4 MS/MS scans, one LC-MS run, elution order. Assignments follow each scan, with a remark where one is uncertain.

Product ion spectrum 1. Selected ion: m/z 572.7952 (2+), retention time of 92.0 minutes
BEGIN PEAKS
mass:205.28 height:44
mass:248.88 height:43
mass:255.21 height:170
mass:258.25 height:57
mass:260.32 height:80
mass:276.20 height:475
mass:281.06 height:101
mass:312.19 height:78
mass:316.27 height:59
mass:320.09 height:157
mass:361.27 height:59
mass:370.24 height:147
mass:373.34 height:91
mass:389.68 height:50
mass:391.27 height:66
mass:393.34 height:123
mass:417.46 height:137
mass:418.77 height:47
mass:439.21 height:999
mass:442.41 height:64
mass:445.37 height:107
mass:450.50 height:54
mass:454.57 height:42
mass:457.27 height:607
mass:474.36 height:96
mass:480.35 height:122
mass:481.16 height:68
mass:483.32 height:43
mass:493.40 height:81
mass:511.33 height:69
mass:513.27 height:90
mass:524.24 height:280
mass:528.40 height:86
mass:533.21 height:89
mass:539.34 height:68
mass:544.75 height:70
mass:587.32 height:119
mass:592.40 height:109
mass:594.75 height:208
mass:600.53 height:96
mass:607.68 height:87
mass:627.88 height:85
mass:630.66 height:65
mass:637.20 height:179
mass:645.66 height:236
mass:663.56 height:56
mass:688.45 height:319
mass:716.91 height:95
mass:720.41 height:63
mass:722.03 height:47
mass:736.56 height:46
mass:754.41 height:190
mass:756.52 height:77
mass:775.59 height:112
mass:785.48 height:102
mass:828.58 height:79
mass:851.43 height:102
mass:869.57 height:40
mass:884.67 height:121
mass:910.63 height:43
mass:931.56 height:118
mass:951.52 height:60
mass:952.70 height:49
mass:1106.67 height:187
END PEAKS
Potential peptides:
1) [Formyl]-LLDSLPSDTR (confidence 90%)
Share of listed intensity explained: 41%
Backbone bonds with an ion: 5 of 9
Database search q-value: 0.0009
Protein: Plasma protease C1 inhibitor (SERPING1, P05155)
Taxon: Homo sapiens
Identified fragments:
BEGIN PEAKS
mass:205.28 height:44 label:n/a
mass:248.88 height:43 label:n/a
mass:255.21 height:170 label:b2
mass:258.25 height:57 label:y2-H2O
mass:260.32 height:80 label:n/a
mass:276.20 height:475 label:y2
mass:281.06 height:101 label:n/a
mass:312.19 height:78 label:n/a
mass:316.27 height:59 label:n/a
mass:320.09 height:157 label:n/a
mass:361.27 height:59 label:n/a
mass:370.24 height:147 label:b3
mass:373.34 height:91 label:n/a
mass:389.68 height:50 label:n/a
mass:391.27 height:66 label:y3
mass:393.34 height:123 label:n/a
mass:417.46 height:137 label:n/a
mass:418.77 height:47 label:n/a
mass:439.21 height:999 label:b4-H2O
mass:442.41 height:64 label:n/a
mass:445.37 height:107 label:n/a
mass:450.50 height:54 label:n/a
mass:454.57 height:42 label:n/a
mass:457.27 height:607 label:b4
mass:474.36 height:96 label:n/a
mass:480.35 height:122 label:n/a
mass:481.16 height:68 label:n/a
mass:483.32 height:43 label:n/a
mass:493.40 height:81 label:y9-H2O++
mass:511.33 height:69 label:n/a
mass:513.27 height:90 label:n/a
mass:524.24 height:280 label:n/a
mass:528.40 height:86 label:n/a
mass:533.21 height:89 label:n/a
mass:539.34 height:68 label:n/a
mass:544.75 height:70 label:n/a
mass:587.32 height:119 label:n/a
mass:592.40 height:109 label:n/a
mass:594.75 height:208 label:n/a
mass:600.53 height:96 label:n/a
mass:607.68 height:87 label:n/a
mass:627.88 height:85 label:n/a
mass:630.66 height:65 label:n/a
mass:637.20 height:179 label:n/a
mass:645.66 height:236 label:n/a
mass:663.56 height:56 label:n/a
mass:688.45 height:319 label:y6
mass:716.91 height:95 label:n/a
mass:720.41 height:63 label:n/a
mass:722.03 height:47 label:n/a
mass:736.56 height:46 label:b7-H2O
mass:754.41 height:190 label:b7
mass:756.52 height:77 label:n/a
mass:775.59 height:112 label:n/a
mass:785.48 height:102 label:n/a
mass:828.58 height:79 label:n/a
mass:851.43 height:102 label:b8-H2O
mass:869.57 height:40 label:b8
mass:884.67 height:121 label:n/a
mass:910.63 height:43 label:n/a
mass:931.56 height:118 label:n/a
mass:951.52 height:60 label:n/a
mass:952.70 height:49 label:n/a
mass:1106.67 height:187 label:n/a
END PEAKS

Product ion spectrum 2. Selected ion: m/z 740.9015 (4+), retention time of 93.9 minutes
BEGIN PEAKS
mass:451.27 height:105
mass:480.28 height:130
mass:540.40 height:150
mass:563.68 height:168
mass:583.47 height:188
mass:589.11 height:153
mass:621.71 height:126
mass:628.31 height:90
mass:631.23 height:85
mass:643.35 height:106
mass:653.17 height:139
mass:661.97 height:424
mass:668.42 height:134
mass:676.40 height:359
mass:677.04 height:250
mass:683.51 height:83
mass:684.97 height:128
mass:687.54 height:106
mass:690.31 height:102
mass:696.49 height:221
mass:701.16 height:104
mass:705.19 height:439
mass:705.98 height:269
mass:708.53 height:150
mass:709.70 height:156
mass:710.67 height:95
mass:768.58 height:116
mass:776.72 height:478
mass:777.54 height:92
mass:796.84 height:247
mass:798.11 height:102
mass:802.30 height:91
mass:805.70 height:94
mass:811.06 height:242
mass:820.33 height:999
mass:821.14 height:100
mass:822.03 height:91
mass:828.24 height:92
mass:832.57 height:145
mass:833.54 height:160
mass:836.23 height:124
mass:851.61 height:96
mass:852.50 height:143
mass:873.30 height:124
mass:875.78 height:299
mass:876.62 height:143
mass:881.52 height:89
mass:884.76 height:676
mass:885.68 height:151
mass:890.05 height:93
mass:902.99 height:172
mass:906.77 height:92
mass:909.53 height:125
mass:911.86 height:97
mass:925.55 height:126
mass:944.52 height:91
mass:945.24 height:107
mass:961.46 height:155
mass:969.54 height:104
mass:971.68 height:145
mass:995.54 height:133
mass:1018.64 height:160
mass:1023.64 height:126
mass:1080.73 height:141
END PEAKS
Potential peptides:
1) LQELHLSSN[Deamidated]GLESLSPEFLRPVPQLR (confidence 90%)
2) LQ[Deamidated]ELHLSSNGLESLSPEFLRPVPQLR (confidence 10%)
The doubt is over which residue is modified.
Share of listed intensity explained: 33%
Backbone bonds with an ion: 5 of 25
Protein: Leucine-rich alpha-2-glycoprotein (LRG1, P02750)
Taxon: Homo sapiens
Identified fragments for the first candidate:
BEGIN PEAKS
mass:451.27 height:105 label:n/a
mass:480.28 height:130 label:n/a
mass:540.40 height:150 label:n/a
mass:563.68 height:168 label:n/a
mass:583.47 height:188 label:n/a
mass:589.11 height:153 label:n/a
mass:621.71 height:126 label:n/a
mass:628.31 height:90 label:n/a
mass:631.23 height:85 label:n/a
mass:643.35 height:106 label:n/a
mass:653.17 height:139 label:n/a
mass:661.97 height:424 label:b12++
mass:668.42 height:134 label:n/a
mass:676.40 height:359 label:y11++
mass:677.04 height:250 label:n/a
mass:683.51 height:83 label:n/a
mass:684.97 height:128 label:n/a
mass:687.54 height:106 label:n/a
mass:690.31 height:102 label:n/a
mass:696.49 height:221 label:n/a
mass:701.16 height:104 label:n/a
mass:705.19 height:439 label:b13++
mass:705.98 height:269 label:n/a
mass:708.53 height:150 label:n/a
mass:709.70 height:156 label:n/a
mass:710.67 height:95 label:n/a
mass:768.58 height:116 label:n/a
mass:776.72 height:478 label:y13++
mass:777.54 height:92 label:n/a
mass:796.84 height:247 label:n/a
mass:798.11 height:102 label:n/a
mass:802.30 height:91 label:n/a
mass:805.70 height:94 label:b15++
mass:811.06 height:242 label:n/a
mass:820.33 height:999 label:y14++
mass:821.14 height:100 label:n/a
mass:822.03 height:91 label:n/a
mass:828.24 height:92 label:n/a
mass:832.57 height:145 label:n/a
mass:833.54 height:160 label:n/a
mass:836.23 height:124 label:n/a
mass:851.61 height:96 label:n/a
mass:852.50 height:143 label:n/a
mass:873.30 height:124 label:n/a
mass:875.78 height:299 label:n/a
mass:876.62 height:143 label:n/a
mass:881.52 height:89 label:n/a
mass:884.76 height:676 label:y15++
mass:885.68 height:151 label:n/a
mass:890.05 height:93 label:n/a
mass:902.99 height:172 label:n/a
mass:906.77 height:92 label:n/a
mass:909.53 height:125 label:n/a
mass:911.86 height:97 label:n/a
mass:925.55 height:126 label:n/a
mass:944.52 height:91 label:n/a
mass:945.24 height:107 label:n/a
mass:961.46 height:155 label:n/a
mass:969.54 height:104 label:y17++
mass:971.68 height:145 label:n/a
mass:995.54 height:133 label:n/a
mass:1018.64 height:160 label:n/a
mass:1023.64 height:126 label:b9
mass:1080.73 height:141 label:n/a
END PEAKS

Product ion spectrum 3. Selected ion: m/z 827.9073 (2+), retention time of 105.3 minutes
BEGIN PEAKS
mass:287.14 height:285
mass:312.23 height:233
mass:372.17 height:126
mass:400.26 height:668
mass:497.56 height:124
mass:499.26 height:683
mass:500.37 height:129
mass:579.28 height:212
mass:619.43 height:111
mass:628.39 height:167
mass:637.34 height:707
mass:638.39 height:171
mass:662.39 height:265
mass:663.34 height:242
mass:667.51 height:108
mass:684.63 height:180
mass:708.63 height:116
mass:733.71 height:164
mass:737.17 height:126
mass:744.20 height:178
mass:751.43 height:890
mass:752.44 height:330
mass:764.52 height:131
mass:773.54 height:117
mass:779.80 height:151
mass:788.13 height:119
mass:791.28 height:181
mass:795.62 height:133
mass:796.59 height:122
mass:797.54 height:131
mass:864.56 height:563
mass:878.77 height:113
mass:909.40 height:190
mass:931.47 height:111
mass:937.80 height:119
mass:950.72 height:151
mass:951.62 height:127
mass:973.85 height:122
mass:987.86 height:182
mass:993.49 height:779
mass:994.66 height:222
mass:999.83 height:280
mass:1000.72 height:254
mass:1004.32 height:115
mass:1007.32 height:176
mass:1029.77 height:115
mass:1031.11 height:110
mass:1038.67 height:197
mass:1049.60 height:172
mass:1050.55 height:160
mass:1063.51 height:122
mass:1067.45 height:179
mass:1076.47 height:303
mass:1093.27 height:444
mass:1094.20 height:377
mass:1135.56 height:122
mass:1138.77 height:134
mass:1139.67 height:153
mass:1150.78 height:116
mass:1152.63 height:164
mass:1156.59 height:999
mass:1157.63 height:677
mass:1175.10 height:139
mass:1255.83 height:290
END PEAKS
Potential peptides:
1) [Formyl]-EELVYELNPLDHR (confidence 90%)
Share of listed intensity explained: 53%
Backbone bonds with an ion: 8 of 12
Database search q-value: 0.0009
Identified fragments:
BEGIN PEAKS
mass:287.14 height:285 label:b2
mass:312.23 height:233 label:y2
mass:372.17 height:126 label:a3
mass:400.26 height:668 label:b3
mass:497.56 height:124 label:n/a
mass:499.26 height:683 label:b4
mass:500.37 height:129 label:b4 13C
mass:579.28 height:212 label:n/a
mass:619.43 height:111 label:n/a
mass:628.39 height:167 label:y10++
mass:637.34 height:707 label:y5
mass:638.39 height:171 label:y5 13C
mass:662.39 height:265 label:b5
mass:663.34 height:242 label:n/a
mass:667.51 height:108 label:n/a
mass:684.63 height:180 label:n/a
mass:708.63 height:116 label:n/a
mass:733.71 height:164 label:n/a
mass:737.17 height:126 label:n/a
mass:744.20 height:178 label:n/a
mass:751.43 height:890 label:y6
mass:752.44 height:330 label:y6 13C
mass:764.52 height:131 label:n/a
mass:773.54 height:117 label:n/a
mass:779.80 height:151 label:n/a
mass:788.13 height:119 label:n/a
mass:791.28 height:181 label:b6
mass:795.62 height:133 label:n/a
mass:796.59 height:122 label:n/a
mass:797.54 height:131 label:n/a
mass:864.56 height:563 label:y7
mass:878.77 height:113 label:n/a
mass:909.40 height:190 label:n/a
mass:931.47 height:111 label:n/a
mass:937.80 height:119 label:n/a
mass:950.72 height:151 label:n/a
mass:951.62 height:127 label:n/a
mass:973.85 height:122 label:n/a
mass:987.86 height:182 label:n/a
mass:993.49 height:779 label:y8
mass:994.66 height:222 label:y8 13C
mass:999.83 height:280 label:n/a
mass:1000.72 height:254 label:n/a
mass:1004.32 height:115 label:n/a
mass:1007.32 height:176 label:n/a
mass:1029.77 height:115 label:n/a
mass:1031.11 height:110 label:n/a
mass:1038.67 height:197 label:n/a
mass:1049.60 height:172 label:n/a
mass:1050.55 height:160 label:n/a
mass:1063.51 height:122 label:n/a
mass:1067.45 height:179 label:n/a
mass:1076.47 height:303 label:n/a
mass:1093.27 height:444 label:n/a
mass:1094.20 height:377 label:n/a
mass:1135.56 height:122 label:n/a
mass:1138.77 height:134 label:n/a
mass:1139.67 height:153 label:n/a
mass:1150.78 height:116 label:n/a
mass:1152.63 height:164 label:n/a
mass:1156.59 height:999 label:y9
mass:1157.63 height:677 label:y9 13C
mass:1175.10 height:139 label:n/a
mass:1255.83 height:290 label:y10
END PEAKS

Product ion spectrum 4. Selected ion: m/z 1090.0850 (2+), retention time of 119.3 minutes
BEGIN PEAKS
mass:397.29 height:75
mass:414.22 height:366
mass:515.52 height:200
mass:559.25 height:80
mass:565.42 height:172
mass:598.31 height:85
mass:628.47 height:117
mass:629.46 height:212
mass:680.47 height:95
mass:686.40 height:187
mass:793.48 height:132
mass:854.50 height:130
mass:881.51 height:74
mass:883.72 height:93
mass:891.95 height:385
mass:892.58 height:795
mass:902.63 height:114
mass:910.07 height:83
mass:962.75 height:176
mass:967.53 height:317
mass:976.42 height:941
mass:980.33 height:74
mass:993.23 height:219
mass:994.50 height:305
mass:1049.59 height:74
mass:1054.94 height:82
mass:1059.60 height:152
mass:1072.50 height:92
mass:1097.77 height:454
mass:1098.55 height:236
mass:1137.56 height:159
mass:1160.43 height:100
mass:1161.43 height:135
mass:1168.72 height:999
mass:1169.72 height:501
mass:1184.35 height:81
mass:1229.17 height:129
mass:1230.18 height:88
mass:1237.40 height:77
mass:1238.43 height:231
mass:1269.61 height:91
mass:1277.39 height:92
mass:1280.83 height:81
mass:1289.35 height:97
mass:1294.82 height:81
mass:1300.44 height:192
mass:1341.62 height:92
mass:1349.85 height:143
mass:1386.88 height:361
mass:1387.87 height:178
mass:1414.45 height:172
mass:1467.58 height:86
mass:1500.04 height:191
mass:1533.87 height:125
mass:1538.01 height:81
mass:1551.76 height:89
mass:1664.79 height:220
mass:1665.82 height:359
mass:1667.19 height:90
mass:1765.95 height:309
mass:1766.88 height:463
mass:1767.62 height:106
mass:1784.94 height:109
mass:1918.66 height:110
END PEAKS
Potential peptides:
1) [Formyl]-SLPAPWLSMAPVSWITPGLK (confidence 35%)
2) another sequence or form (confidence 65%)
Identified fragments:
BEGIN PEAKS
mass:397.29 height:75 label:n/a
mass:414.22 height:366 label:y4
mass:515.52 height:200 label:y5
mass:559.25 height:80 label:n/a
mass:565.42 height:172 label:n/a
mass:598.31 height:85 label:n/a
mass:628.47 height:117 label:y6
mass:629.46 height:212 label:n/a
mass:680.47 height:95 label:b6
mass:686.40 height:187 label:n/a
mass:793.48 height:132 label:b7
mass:854.50 height:130 label:n/a
mass:881.51 height:74 label:n/a
mass:883.72 height:93 label:n/a
mass:891.95 height:385 label:y16++
mass:892.58 height:795 label:n/a
mass:902.63 height:114 label:n/a
mass:910.07 height:83 label:n/a
mass:962.75 height:176 label:n/a
mass:967.53 height:317 label:n/a
mass:976.42 height:941 label:y18++
mass:980.33 height:74 label:n/a
mass:993.23 height:219 label:n/a
mass:994.50 height:305 label:n/a
mass:1049.59 height:74 label:n/a
mass:1054.94 height:82 label:n/a
mass:1059.60 height:152 label:n/a
mass:1072.50 height:92 label:n/a
mass:1097.77 height:454 label:y10
mass:1098.55 height:236 label:n/a
mass:1137.56 height:159 label:n/a
mass:1160.43 height:100 label:n/a
mass:1161.43 height:135 label:n/a
mass:1168.72 height:999 label:y11
mass:1169.72 height:501 label:y11 13C
mass:1184.35 height:81 label:n/a
mass:1229.17 height:129 label:n/a
mass:1230.18 height:88 label:n/a
mass:1237.40 height:77 label:n/a
mass:1238.43 height:231 label:n/a
mass:1269.61 height:91 label:n/a
mass:1277.39 height:92 label:n/a
mass:1280.83 height:81 label:n/a
mass:1289.35 height:97 label:n/a
mass:1294.82 height:81 label:n/a
mass:1300.44 height:192 label:n/a
mass:1341.62 height:92 label:n/a
mass:1349.85 height:143 label:n/a
mass:1386.88 height:361 label:y13
mass:1387.87 height:178 label:y13 13C
mass:1414.45 height:172 label:n/a
mass:1467.58 height:86 label:n/a
mass:1500.04 height:191 label:y14
mass:1533.87 height:125 label:b14-H2O
mass:1538.01 height:81 label:n/a
mass:1551.76 height:89 label:b14
mass:1664.79 height:220 label:b15
mass:1665.82 height:359 label:n/a
mass:1667.19 height:90 label:n/a
mass:1765.95 height:309 label:b16
mass:1766.88 height:463 label:n/a
mass:1767.62 height:106 label:n/a
mass:1784.94 height:109 label:n/a
mass:1918.66 height:110 label:n/a
END PEAKS

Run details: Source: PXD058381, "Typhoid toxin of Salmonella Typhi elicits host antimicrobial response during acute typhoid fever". Material from Homo sapiens was analysed. Plasma proteomics of human participants challenged with wild-type toxigenic or toxin-negative Salmonella Typhi, compared with uninfected baseline samples. The study asks which host proteins are released in response to typhoid toxin during bacteraemia. Sample conditions: material: blood plasma, immunodepleted of 14 abundant proteins. Protease used: trypsin. Instrument: LTQ Orbitrap Elite, CID. Low-resolution MS/MS; allow 0.5 m/z on fragment masses.